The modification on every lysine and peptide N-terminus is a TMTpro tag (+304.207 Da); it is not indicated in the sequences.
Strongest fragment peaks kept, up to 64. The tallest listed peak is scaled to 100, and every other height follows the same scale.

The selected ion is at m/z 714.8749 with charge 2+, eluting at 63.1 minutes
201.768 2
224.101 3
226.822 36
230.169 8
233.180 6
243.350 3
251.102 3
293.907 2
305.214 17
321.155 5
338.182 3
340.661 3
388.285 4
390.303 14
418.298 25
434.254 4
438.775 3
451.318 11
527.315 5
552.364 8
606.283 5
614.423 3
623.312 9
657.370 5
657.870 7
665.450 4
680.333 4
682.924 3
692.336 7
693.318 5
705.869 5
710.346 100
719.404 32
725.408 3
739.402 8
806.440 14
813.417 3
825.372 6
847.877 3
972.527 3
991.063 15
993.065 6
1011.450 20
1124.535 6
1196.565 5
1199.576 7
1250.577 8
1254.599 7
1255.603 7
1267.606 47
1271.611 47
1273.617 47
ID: IWDSPTSYR
ID confidence: 99%
Modified residues: only the fixed ones
Mass error: -1.2 ppm
Explained intensity: 44%
Bond coverage: 5 of 8
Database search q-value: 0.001
Protein match: UDP-3-O-acyl-N-acetylglucosamine deacetylase (lpxC, Q6MKC0)
Measured neutral mass: 1427.735 Da
Residues whose order the peaks leave open: P5-S7, Y8-R9
Fragment ions: internal-SY 251.10, whole tag 305.21, y_2-NH3 321.16, y_2 338.18, a_1 390.30, b_1 418.30, y_5-NH3 606.28, y_5 623.31, y_6-H2O 692.34, y_6-NH3 693.32, p-H2O(2+) 705.87, y_6 710.35, b_3 719.40, b_4 806.44, y_7 825.37, y_8 1011.45

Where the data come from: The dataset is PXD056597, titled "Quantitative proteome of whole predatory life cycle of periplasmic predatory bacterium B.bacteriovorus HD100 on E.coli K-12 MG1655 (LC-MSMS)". The material is from Bdellovibrio bacteriovorus HD100. Experimental condition: strain: HD100 and K-12 MG1655; material: cell pellet; genotype: wild type; medium: Ca/HEPES buffer. The digestion used trypsin. The experiment used Orbitrap Fusion Lumos as its mass spectrometer.